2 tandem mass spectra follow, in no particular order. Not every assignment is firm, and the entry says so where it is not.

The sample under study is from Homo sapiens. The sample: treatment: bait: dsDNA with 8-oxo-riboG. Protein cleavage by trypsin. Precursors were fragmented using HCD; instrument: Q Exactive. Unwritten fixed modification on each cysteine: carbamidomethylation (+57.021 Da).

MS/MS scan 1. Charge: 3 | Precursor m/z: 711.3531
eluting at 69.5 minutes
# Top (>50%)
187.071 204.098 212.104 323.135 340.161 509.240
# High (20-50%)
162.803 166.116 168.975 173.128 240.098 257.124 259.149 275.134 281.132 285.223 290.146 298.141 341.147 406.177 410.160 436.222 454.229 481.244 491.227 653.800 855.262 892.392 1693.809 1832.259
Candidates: unknown

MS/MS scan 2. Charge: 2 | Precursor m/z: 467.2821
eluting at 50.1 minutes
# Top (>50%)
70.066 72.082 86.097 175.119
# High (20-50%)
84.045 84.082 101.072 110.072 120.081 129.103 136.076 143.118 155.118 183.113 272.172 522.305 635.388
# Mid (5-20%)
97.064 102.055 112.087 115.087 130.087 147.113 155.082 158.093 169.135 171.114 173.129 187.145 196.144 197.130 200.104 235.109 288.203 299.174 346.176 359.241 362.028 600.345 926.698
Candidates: unassigned